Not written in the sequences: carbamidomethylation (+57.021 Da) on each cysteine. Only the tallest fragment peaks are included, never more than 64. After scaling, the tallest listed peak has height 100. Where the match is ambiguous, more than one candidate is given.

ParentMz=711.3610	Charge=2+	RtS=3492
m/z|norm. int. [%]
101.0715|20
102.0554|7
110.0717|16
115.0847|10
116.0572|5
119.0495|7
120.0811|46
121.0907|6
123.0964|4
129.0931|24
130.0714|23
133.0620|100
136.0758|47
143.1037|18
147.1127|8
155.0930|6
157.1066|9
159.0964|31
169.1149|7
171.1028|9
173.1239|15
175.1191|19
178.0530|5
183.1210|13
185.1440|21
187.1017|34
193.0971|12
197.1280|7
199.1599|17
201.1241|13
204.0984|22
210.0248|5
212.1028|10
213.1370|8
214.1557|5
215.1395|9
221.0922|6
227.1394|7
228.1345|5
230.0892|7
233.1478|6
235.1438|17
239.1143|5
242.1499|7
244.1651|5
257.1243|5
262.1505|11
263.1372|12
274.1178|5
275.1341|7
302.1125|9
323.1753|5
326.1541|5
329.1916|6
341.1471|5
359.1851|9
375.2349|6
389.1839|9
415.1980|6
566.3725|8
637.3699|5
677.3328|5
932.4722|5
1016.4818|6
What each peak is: y1 at 133.0620 | y2 at 204.0984 | y3 at 275.1341 | b2 at 263.1372 | b5 at 677.3328 | y3-H2O at 257.1243 | b8-H2O at 1016.4818 | a2 at 235.1438 | int. N(+0.98)WI at 415.1980 | Q immonium at 101.0715 | Y immonium at 136.0758
First choice: YVN(+0.98)WIQQTIAAN
Certainty: 50%
Lower-ranked matches: YVNWIQQTIAAN at M+1 (5%)
Deamidation and a 13C precursor both add about 1 Da.
Neutral mass: 1420.707 Da

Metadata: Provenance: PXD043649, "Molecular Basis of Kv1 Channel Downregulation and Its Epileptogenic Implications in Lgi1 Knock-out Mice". Sampled organism(s): Mus musculus. Conditions of this sample: extract: anti-Kv1.2 immunoprecipitate (CHAPS-solubilised). Proteins were cut into peptides with trypsin. Acquisition instrument: Q Exactive.